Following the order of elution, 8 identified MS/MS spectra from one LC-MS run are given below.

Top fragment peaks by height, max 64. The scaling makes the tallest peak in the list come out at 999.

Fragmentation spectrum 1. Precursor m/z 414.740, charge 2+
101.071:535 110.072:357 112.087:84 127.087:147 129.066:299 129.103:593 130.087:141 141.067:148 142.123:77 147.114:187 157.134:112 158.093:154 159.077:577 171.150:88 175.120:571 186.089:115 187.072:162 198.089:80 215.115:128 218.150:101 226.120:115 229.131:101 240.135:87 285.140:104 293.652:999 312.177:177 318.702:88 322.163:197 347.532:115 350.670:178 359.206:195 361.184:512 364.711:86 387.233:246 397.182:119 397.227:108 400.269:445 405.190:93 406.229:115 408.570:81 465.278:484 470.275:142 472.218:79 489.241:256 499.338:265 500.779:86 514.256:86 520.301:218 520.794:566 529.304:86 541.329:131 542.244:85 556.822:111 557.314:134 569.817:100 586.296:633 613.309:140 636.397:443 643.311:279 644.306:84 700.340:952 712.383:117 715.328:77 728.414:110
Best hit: VVRDSPR - probable, 85%; or another sequence or form - unlikely, 15%
Source protein: Coenzyme F420-reducing hydrogenase delta subunit (fruD, Q6LXG8)
Organism: Methanococcus maripaludis
Identified fragments:
101.071 535 n/a
110.072 357 n/a
112.087 84 imm(R-NH3)
127.087 147 n/a
129.066 299 n/a
129.103 593 n/a
130.087 141 n/a
141.067 148 n/a
142.123 77 n/a
147.114 187 n/a
157.134 112 n/a
158.093 154 y1-NH3
159.077 577 n/a
171.150 88 a2
175.120 571 y1
186.089 115 n/a
187.072 162 n/a
198.089 80 n/a
215.115 128 n/a
218.150 101 n/a
226.120 115 n/a
229.131 101 n/a
240.135 87 n/a
285.140 104 n/a
293.652 999 n/a
312.177 177 n/a
318.702 88 n/a
322.163 197 n/a
347.532 115 n/a
350.670 178 n/a
359.206 195 y3
361.184 512 n/a
364.711 86 n/a
387.233 246 n/a
397.182 119 n/a
397.227 108 n/a
400.269 445 n/a
405.190 93 n/a
406.229 115 p-NH3 2+
408.570 81 n/a
465.278 484 n/a
470.275 142 b4
472.218 79 n/a
489.241 256 n/a
499.338 265 n/a
500.779 86 n/a
514.256 86 n/a
520.301 218 n/a
520.794 566 n/a
529.304 86 n/a
541.329 131 n/a
542.244 85 n/a
556.822 111 n/a
557.314 134 b5
569.817 100 n/a
586.296 633 n/a
613.309 140 y5-NH3
636.397 443 n/a
643.311 279 n/a
644.306 84 n/a
700.340 952 n/a
712.383 117 y6-NH3
715.328 77 n/a
728.414 110 n/a

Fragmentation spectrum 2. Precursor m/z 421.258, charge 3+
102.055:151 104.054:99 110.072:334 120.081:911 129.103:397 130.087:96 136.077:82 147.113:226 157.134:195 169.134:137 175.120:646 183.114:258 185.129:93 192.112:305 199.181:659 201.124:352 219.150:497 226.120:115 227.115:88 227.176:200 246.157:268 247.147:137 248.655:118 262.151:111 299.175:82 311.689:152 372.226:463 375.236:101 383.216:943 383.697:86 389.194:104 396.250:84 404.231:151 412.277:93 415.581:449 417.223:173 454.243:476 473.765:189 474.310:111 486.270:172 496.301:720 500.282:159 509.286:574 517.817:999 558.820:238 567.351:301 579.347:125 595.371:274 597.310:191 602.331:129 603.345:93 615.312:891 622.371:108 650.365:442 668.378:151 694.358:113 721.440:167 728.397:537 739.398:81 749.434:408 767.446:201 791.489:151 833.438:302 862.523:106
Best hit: EVNKPVVIHAR - probable, 90%
Source protein: TatD-related protein (MMP1570, Q6LWY4)
Organism: Methanococcus maripaludis
Identified fragments:
102.055 151 a1
104.054 99 n/a
110.072 334 imm(H)
120.081 911 n/a
129.103 397 n/a
130.087 96 n/a
136.077 82 n/a
147.113 226 n/a
157.134 195 n/a
169.134 137 n/a
175.120 646 y1
183.114 258 n/a
185.129 93 n/a
192.112 305 y3 2+
199.181 659 n/a
201.124 352 a2
219.150 497 n/a
226.120 115 n/a
227.115 88 n/a
227.176 200 n/a
246.157 268 y2
247.147 137 n/a
248.655 118 y4 2+
262.151 111 n/a
299.175 82 n/a
311.689 152 n/a
372.226 463 n/a
375.236 101 n/a
383.216 943 y3
383.697 86 n/a
389.194 104 n/a
396.250 84 y7 2+
404.231 151 n/a
412.277 93 n/a
415.581 449 p-NH3 3+
417.223 173 n/a
454.243 476 n/a
473.765 189 n/a
474.310 111 n/a
486.270 172 n/a
496.301 720 y4
500.282 159 b9-NH3 2+
509.286 574 n/a
517.817 999 n/a
558.820 238 n/a
567.351 301 n/a
579.347 125 n/a
595.371 274 y5
597.310 191 n/a
602.331 129 n/a
603.345 93 n/a
615.312 891 n/a
622.371 108 n/a
650.365 442 n/a
668.378 151 n/a
694.358 113 n/a
721.440 167 n/a
728.397 537 n/a
739.398 81 n/a
749.434 408 n/a
767.446 201 n/a
791.489 151 y7
833.438 302 n/a
862.523 106 n/a
Probable second peptide in the scan: LLENPQK (2+), giving 147.113 is y1 | 227.176 is b2 | 372.226 is y3 | 486.270 is y4 | 615.312 is y5 | 728.397 is y6

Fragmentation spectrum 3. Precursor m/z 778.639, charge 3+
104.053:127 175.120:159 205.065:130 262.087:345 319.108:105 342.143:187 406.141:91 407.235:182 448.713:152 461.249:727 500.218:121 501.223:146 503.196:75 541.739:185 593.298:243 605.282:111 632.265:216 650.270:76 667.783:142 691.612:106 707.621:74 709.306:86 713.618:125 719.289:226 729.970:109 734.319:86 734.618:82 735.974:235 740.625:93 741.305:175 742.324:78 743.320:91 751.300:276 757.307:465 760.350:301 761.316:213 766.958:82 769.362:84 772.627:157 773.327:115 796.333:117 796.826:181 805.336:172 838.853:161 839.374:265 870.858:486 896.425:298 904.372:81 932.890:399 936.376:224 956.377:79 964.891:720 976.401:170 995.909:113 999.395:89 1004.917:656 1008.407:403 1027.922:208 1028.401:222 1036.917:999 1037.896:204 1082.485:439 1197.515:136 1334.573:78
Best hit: GGM[Oxidation]GSGMMQM[Oxidation]HDGEGPHRGQNM - confident, 98%
Source protein: Zinc resistance-associated protein homolog (DVU_3384, Q725P0)
Organism: Nitratidesulfovibrio vulgaris
Identified fragments:
104.053 127 imm(M)
175.120 159 n/a
205.065 130 int. GM[Oxidation]
262.087 345 b3
319.108 105 b4
342.143 187 b5-CH4SO
406.141 91 b5
407.235 182 n/a
448.713 152 y8 2+
461.249 727 n/a
500.218 121 n/a
501.223 146 n/a
503.196 75 n/a
541.739 185 n/a
593.298 243 n/a
605.282 111 y5
632.265 216 n/a
650.270 76 n/a
667.783 142 y12 2+
691.612 106 y19 3+
707.621 74 n/a
709.306 86 y13-CH4SO 2+
713.618 125 n/a
719.289 226 n/a
729.970 109 n/a
734.319 86 n/a
734.618 82 n/a
735.974 235 n/a
740.625 93 y20 3+
741.305 175 y13 2+
742.324 78 n/a
743.320 91 n/a
751.300 276 n/a
757.307 465 p-CH4SO 3+
760.350 301 n/a
761.316 213 n/a
766.958 82 n/a
769.362 84 n/a
772.627 157 n/a
773.327 115 n/a
796.333 117 y14-H2O 2+
796.826 181 y14-NH3 2+
805.336 172 y14 2+
838.853 161 y15-CH4SO 2+
839.374 265 n/a
870.858 486 y15 2+
896.425 298 y8
904.372 81 n/a
932.890 399 y17-CH4SO 2+
936.376 224 y16 2+
956.377 79 y17-NH3 2+
964.891 720 y17 2+
976.401 170 y18-CH4SO 2+
995.909 113 n/a
999.395 89 y18-H2O 2+
1004.917 656 y19-CH4SO 2+
1008.407 403 y18 2+
1027.922 208 n/a
1028.401 222 y19-NH3 2+
1036.917 999 y19 2+
1037.896 204 n/a
1082.485 439 y10
1197.515 136 y11
1334.573 78 y12

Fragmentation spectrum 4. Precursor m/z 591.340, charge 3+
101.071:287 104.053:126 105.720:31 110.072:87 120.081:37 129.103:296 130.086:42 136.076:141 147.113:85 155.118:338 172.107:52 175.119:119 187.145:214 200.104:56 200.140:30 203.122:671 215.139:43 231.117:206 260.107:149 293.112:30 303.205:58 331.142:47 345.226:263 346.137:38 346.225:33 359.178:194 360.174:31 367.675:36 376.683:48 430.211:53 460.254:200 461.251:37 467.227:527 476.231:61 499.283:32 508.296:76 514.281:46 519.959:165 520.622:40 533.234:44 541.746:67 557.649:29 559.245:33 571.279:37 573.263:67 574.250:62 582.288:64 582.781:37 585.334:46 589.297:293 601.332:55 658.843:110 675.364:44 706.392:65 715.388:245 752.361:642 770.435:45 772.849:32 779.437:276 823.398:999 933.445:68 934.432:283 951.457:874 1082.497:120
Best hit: TLKLDADLERAKDGVK - probable, 90%
Source protein: Large ribosomal subunit protein uL4 (rpl4, P60846)
Organism: Methanococcus maripaludis
Identified fragments:
101.071 287 n/a
104.053 126 n/a
105.720 31 n/a
110.072 87 n/a
120.081 37 n/a
129.103 296 y1-H2O
130.086 42 y1-NH3
136.076 141 n/a
147.113 85 y1
155.118 338 n/a
172.107 52 n/a
175.119 119 n/a
187.145 214 a2
200.104 56 n/a
200.140 30 n/a
203.122 671 n/a
215.139 43 b2
231.117 206 n/a
260.107 149 n/a
293.112 30 n/a
303.205 58 y3
331.142 47 n/a
345.226 263 n/a
346.137 38 n/a
346.225 33 n/a
359.178 194 n/a
360.174 31 n/a
367.675 36 n/a
376.683 48 n/a
430.211 53 n/a
460.254 200 n/a
461.251 37 n/a
467.227 527 n/a
476.231 61 n/a
499.283 32 n/a
508.296 76 y9 2+
514.281 46 n/a
519.959 165 y14 3+
520.622 40 n/a
533.234 44 n/a
541.746 67 n/a
557.649 29 n/a
559.245 33 n/a
571.279 37 n/a
573.263 67 n/a
574.250 62 n/a
582.288 64 n/a
582.781 37 n/a
585.334 46 p-H2O 3+
589.297 293 n/a
601.332 55 y11 2+
658.843 110 y12 2+
675.364 44 n/a
706.392 65 y13-H2O 2+
715.388 245 y13 2+
752.361 642 n/a
770.435 45 y14-H2O 2+
772.849 32 n/a
779.437 276 y14 2+
823.398 999 n/a
933.445 68 n/a
934.432 283 n/a
951.457 874 n/a
1082.497 120 n/a

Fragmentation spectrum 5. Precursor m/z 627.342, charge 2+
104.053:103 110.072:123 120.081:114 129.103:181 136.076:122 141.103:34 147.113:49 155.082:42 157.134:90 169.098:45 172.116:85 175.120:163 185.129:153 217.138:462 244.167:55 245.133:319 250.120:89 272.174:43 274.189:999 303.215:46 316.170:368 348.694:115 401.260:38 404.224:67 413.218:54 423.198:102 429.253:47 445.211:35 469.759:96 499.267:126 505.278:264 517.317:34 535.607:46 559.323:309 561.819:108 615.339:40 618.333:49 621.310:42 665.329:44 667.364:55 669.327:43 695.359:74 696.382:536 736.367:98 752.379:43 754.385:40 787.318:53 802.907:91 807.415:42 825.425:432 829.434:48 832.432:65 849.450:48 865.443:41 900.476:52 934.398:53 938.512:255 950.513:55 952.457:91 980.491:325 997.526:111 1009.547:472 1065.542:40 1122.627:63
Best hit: MLALEHGLDVR - confident, 99%
Source protein: Methionyl-tRNA formyltransferase (fmt, Q725Q9)
Organism: Nitratidesulfovibrio vulgaris
Identified fragments:
104.053 103 imm(M)
110.072 123 imm(H)
120.081 114 n/a
129.103 181 n/a
136.076 122 n/a
141.103 34 n/a
147.113 49 n/a
155.082 42 n/a
157.134 90 int. LA-CO
169.098 45 n/a
172.116 85 n/a
175.120 163 y1
185.129 153 int. LA
217.138 462 a2
244.167 55 n/a
245.133 319 b2
250.120 89 n/a
272.174 43 n/a
274.189 999 y2
303.215 46 n/a
316.170 368 b3
348.694 115 y6 2+
401.260 38 a4
404.224 67 n/a
413.218 54 y7 2+
423.198 102 int. HGLD
429.253 47 b4
445.211 35 n/a
469.759 96 y8 2+
499.267 126 n/a
505.278 264 y9 2+
517.317 34 n/a
535.607 46 n/a
559.323 309 y5
561.819 108 y10 2+
615.339 40 n/a
618.333 49 p-H2O 2+
621.310 42 n/a
665.329 44 n/a
667.364 55 a6
669.327 43 n/a
695.359 74 b6
696.382 536 y6
736.367 98 n/a
752.379 43 b7
754.385 40 n/a
787.318 53 n/a
802.907 91 n/a
807.415 42 y7-H2O
825.425 432 y7
829.434 48 n/a
832.432 65 n/a
849.450 48 n/a
865.443 41 n/a
900.476 52 n/a
934.398 53 n/a
938.512 255 y8
950.513 55 n/a
952.457 91 n/a
980.491 325 b9
997.526 111 n/a
1009.547 472 y9
1065.542 40 n/a
1122.627 63 y10

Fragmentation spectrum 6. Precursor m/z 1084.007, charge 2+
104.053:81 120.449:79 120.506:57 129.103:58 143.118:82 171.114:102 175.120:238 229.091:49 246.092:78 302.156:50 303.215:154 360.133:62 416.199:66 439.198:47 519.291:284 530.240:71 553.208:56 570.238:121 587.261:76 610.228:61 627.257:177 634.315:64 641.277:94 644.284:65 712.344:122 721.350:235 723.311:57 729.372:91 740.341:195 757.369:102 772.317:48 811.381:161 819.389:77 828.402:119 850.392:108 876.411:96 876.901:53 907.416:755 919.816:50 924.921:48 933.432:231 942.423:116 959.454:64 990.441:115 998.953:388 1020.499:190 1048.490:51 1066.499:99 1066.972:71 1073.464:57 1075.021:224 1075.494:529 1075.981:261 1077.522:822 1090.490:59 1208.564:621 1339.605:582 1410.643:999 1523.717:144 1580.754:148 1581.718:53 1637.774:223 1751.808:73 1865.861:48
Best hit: AVMNNGGIAMMGIGESDSEKR - confident, 99%
Source protein: Cell division protein FtsZ (ftsZ, Q6LXB6)
Organism: Methanococcus maripaludis
Identified fragments:
104.053 81 imm(M)
120.449 79 n/a
120.506 57 n/a
129.103 58 n/a
143.118 82 a2
171.114 102 b2
175.120 238 y1
229.091 49 n/a
246.092 78 int. MN
302.156 50 b3
303.215 154 y2
360.133 62 int. MNN
416.199 66 b4
439.198 47 n/a
519.291 284 y4
530.240 71 b5
553.208 56 n/a
570.238 121 b6-NH3
587.261 76 b6
610.228 61 n/a
627.257 177 b7-NH3
634.315 64 y5
641.277 94 n/a
644.284 65 b7
712.344 122 n/a
721.350 235 y6
723.311 57 n/a
729.372 91 a8
740.341 195 b8-NH3
757.369 102 b8
772.317 48 n/a
811.381 161 b9-NH3
819.389 77 y16 2+
828.402 119 b9
850.392 108 y7
876.411 96 y17 2+
876.901 53 n/a
907.416 755 y8
919.816 50 n/a
924.921 48 y18-NH3 2+
933.432 231 y18 2+
942.423 116 b10-NH3
959.454 64 b10
990.441 115 y19-NH3 2+
998.953 388 y19 2+
1020.499 190 y9
1048.490 51 y20 2+
1066.499 99 n/a
1066.972 71 n/a
1073.464 57 b11-NH3
1075.021 224 n/a
1075.494 529 p-NH3 2+
1075.981 261 n/a
1077.522 822 y10
1090.490 59 b11
1208.564 621 y11
1339.605 582 y12
1410.643 999 y13
1523.717 144 y14
1580.754 148 y15
1581.718 53 n/a
1637.774 223 y16
1751.808 73 y17
1865.861 48 y18

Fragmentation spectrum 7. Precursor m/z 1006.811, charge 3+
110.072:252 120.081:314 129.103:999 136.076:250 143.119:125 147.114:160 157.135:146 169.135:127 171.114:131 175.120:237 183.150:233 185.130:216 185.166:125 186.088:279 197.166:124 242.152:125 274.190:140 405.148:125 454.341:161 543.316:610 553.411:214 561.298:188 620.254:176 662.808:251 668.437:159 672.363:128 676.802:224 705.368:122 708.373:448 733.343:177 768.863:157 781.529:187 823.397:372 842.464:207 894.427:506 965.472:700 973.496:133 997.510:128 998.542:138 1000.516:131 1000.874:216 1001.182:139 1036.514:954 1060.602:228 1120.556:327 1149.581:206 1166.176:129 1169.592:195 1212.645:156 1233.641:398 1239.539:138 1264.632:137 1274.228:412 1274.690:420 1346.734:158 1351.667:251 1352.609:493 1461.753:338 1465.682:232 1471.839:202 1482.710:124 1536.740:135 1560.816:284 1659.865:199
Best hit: VVEGQDMHGNDGIIAMSDIAAADFGTEVR - confident, 99%
Source protein: tRNA (adenine(58)-N(1))-methyltransferase TrmI (DVU_3053, Q726Q3)
Organism: Nitratidesulfovibrio vulgaris
Identified fragments:
110.072 252 imm(H)
120.081 314 imm(F)
129.103 999 n/a
136.076 250 n/a
143.119 125 n/a
147.114 160 n/a
157.135 146 n/a
169.135 127 n/a
171.114 131 n/a
175.120 237 y1
183.150 233 n/a
185.130 216 n/a
185.166 125 n/a
186.088 279 n/a
197.166 124 n/a
242.152 125 n/a
274.190 140 y2
405.148 125 int. AMSD
454.341 161 n/a
543.316 610 n/a
553.411 214 n/a
561.298 188 y5
620.254 176 b12 2+
662.808 251 n/a
668.437 159 n/a
672.363 128 n/a
676.802 224 b13 2+
705.368 122 n/a
708.373 448 y6
733.343 177 b14 2+
768.863 157 b15 2+
781.529 187 n/a
823.397 372 y7
842.464 207 n/a
894.427 506 y8
965.472 700 y9
973.496 133 n/a
997.510 128 n/a
998.542 138 n/a
1000.516 131 n/a
1000.874 216 n/a
1001.182 139 n/a
1036.514 954 y10
1060.602 228 n/a
1120.556 327 n/a
1149.581 206 y11
1166.176 129 n/a
1169.592 195 n/a
1212.645 156 n/a
1233.641 398 n/a
1239.539 138 n/a
1264.632 137 y12
1274.228 412 n/a
1274.690 420 n/a
1346.734 158 n/a
1351.667 251 y13
1352.609 493 b13
1461.753 338 n/a
1465.682 232 b14
1471.839 202 n/a
1482.710 124 y14
1536.740 135 b15
1560.816 284 n/a
1659.865 199 n/a
Probable second peptide in the scan: KIIVVDIIDYGLEPGEIK (2+), giving 147.114 is y1 | 454.341 is b4 | 543.316 is y5 | 553.411 is b5 | 668.437 is b6 | 672.363 is y6 | 842.464 is y8 | 1120.556 is y10 | 1233.641 is y11 | 1346.734 is y12 | 1461.753 is y13 | 1471.839 is b13 | 1560.816 is y14

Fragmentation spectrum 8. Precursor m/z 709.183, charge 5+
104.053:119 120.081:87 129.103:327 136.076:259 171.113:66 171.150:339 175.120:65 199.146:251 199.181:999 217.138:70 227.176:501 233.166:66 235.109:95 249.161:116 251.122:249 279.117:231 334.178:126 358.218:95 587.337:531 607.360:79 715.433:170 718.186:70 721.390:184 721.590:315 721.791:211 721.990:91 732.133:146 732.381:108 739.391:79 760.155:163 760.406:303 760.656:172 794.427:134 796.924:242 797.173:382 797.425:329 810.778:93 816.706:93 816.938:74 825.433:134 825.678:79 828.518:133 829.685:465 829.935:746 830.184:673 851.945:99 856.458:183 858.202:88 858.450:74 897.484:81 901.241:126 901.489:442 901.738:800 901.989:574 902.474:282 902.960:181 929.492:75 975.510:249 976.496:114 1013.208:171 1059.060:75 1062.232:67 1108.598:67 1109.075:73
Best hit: IIMFIDELHTIVGAGKTDGAMDASNLLKPMLAR - probable, 90%
Source protein: Chaperone protein ClpB (clpB, Q72AW6)
Organism: Nitratidesulfovibrio vulgaris
Identified fragments:
104.053 119 imm(M)
120.081 87 imm(F)
129.103 327 n/a
136.076 259 n/a
171.113 66 n/a
171.150 339 n/a
175.120 65 y1
199.146 251 n/a
199.181 999 a2
217.138 70 n/a
227.176 501 b2
233.166 66 n/a
235.109 95 n/a
249.161 116 n/a
251.122 249 n/a
279.117 231 n/a
334.178 126 n/a
358.218 95 b3
587.337 531 y5
607.360 79 y11 2+
715.433 170 y6
718.186 70 n/a
721.390 184 y13-H2O 2+
721.590 315 n/a
721.791 211 n/a
721.990 91 n/a
732.133 146 n/a
732.381 108 n/a
739.391 79 y22 3+
760.155 163 n/a
760.406 303 n/a
760.656 172 n/a
794.427 134 y15 2+
796.924 242 b15-H2O 2+
797.173 382 n/a
797.425 329 b15-H2O 2+ iso1
810.778 93 y24 3+
816.706 93 n/a
816.938 74 n/a
825.433 134 n/a
825.678 79 n/a
828.518 133 y7
829.685 465 n/a
829.935 746 n/a
830.184 673 n/a
851.945 99 y16 2+
856.458 183 y25 3+
858.202 88 n/a
858.450 74 n/a
897.484 81 n/a
901.241 126 n/a
901.489 442 n/a
901.738 800 n/a
901.989 574 n/a
902.474 282 y17 2+
902.960 181 n/a
929.492 75 n/a
975.510 249 n/a
976.496 114 n/a
1013.208 171 y29 3+
1059.060 75 y21 2+
1062.232 67 y30 3+
1108.598 67 y22 2+
1109.075 73 n/a

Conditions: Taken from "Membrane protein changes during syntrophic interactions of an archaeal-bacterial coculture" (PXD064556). The study covers Nitratidesulfovibrio vulgaris str. Hildenborough and Methanococcus maripaludis S2. Conditions of this sample: material: whole cells; medium: CCMA medium, anaerobic, 37 °C; time: stationary phase. Digestion of the proteins employed trypsin. Acquisition details: instrument Orbitrap Exploris 480, fragmentation HCD.